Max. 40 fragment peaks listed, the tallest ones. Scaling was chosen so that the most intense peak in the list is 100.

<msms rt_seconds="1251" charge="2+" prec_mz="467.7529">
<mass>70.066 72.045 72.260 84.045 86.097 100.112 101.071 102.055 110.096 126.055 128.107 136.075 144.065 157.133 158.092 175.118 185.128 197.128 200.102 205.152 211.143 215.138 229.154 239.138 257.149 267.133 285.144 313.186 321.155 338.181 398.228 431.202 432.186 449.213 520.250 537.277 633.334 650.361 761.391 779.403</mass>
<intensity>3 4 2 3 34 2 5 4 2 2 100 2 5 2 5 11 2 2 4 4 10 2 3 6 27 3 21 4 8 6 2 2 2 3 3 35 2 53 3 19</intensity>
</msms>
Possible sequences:
* [Acetyl]-LELAQYR (good, 85%)
* anything else (speculative, 15%)
PTMs: acetylation on the N-terminus | Calculated mass: 933.4920 Da | Precursor error: -0.8 ppm | Bond coverage: 5 of 6 | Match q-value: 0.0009 | Neutral mass: 933.491 Da
Peak identities: 175.118 y1, 338.181 y2, 537.277 y4, 650.361 y5, 779.403 y6, 285.144 b2, 398.228 b3, 158.092 y1-NH3, 321.155 y2-NH3, 449.213 y3-NH3, 520.250 y4-NH3, 633.334 y5-NH3, 761.391 y6-H2O, 267.133 b2-H2O, 128.107 a1, 257.149 a2, 157.133 int(LA-CO), 185.128 int(LA), 200.102 int(AQ), 313.186 int(LAQ), 84.045 immonium E-H2O, 86.097 immonium L/I, 101.071 immonium Q, 102.055 immonium E, 136.075 immonium Y

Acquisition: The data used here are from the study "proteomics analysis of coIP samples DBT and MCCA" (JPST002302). organism=Mus musculus. Conditions of this sample: treatment: anti-MCCA antibody pull-down. Enzymatic digestion was performed using trypsin. Mass spectrometer: Q Exactive. Fragmentation method: HCD.